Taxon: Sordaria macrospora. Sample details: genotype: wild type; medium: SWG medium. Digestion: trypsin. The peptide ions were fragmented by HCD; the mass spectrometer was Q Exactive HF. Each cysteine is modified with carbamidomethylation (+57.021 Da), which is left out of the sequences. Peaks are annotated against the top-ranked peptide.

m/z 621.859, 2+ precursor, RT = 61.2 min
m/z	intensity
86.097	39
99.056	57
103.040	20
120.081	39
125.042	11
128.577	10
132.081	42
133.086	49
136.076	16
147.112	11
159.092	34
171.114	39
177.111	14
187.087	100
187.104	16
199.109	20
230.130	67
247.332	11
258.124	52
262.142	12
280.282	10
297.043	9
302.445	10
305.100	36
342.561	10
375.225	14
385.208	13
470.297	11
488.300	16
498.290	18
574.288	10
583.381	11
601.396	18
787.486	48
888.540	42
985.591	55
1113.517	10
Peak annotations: 147.112 y1 | 262.142 y2 | 375.225 y3 | 488.300 y4 | 601.396 y5 | 787.486 y7 | 888.540 y8 | 985.591 y9 | 258.124 b2 | 470.297 y4-H2O | 583.381 y5-H2O | 230.130 a2 | 171.114 PT-CO internal | 199.109 PT internal | 385.208 PTSV internal | 498.290 PTSVL internal | 86.097 immonium L/I | 159.092 immonium W
Possible identities: {"AWPTSVLLLDK": "very strong"}
Elemental formula: C59H95N13O16
Intensity explained: 52%
Bond coverage: 8 of 10
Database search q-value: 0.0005
From protein: EDC4-like protein pdc1 beta-propeller domain-containing protein (SMACR_04128, A0A8S8ZG54)
Position in protein: 832-842
Protein's organism: Sordaria macrospora